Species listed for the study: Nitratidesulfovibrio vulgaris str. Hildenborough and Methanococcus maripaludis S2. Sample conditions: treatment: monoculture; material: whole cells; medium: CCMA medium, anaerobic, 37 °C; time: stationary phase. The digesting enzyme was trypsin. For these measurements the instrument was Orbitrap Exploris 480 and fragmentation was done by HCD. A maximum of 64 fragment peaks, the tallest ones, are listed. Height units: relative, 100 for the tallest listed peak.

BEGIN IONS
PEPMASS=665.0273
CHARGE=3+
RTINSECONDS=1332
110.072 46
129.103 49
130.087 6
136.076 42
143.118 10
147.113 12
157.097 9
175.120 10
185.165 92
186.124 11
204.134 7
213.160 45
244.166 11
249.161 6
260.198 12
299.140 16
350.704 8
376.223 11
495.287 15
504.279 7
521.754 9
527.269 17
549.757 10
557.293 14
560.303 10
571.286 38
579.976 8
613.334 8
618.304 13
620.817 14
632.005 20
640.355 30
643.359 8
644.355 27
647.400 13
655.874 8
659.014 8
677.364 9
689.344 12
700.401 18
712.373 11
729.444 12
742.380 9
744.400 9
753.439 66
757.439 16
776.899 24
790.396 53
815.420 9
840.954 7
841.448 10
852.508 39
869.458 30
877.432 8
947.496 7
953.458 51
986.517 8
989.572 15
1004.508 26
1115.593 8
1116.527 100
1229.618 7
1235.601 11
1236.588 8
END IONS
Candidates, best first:
#1 VGVGKEGDVYHVLLTNHR 99%
PTMs: none | Calculated monoisotopic mass: 1992.0541 Da | Mass error: +3.0 ppm | Bonds covered: 14 of 17 | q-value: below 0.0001 | Organism: Methanococcus maripaludis | Order not shown by the fragments: G7-D8, T15-H17
Fragment annotation: 110.072 = imm(H); 129.103 = a2; 136.076 = imm(Y); 157.097 = b2; 175.120 = y1; 185.165 = internal VL-CO; 186.124 = internal GK; 213.160 = internal VL; 495.287 = y8++; 527.269 = y4; 571.286 = b11++; 579.976 = y15+++; 620.817 = b12++; 632.005 = y17+++; 640.355 = y5; 677.364 = b13++; 712.373 = y12++; 742.380 = b8; 753.439 = y6; 776.899 = y13++; 840.954 = y14++; 841.448 = b9; 852.508 = y7; 869.458 = y15++; 947.496 = y17++; 989.572 = y8; 1004.508 = b10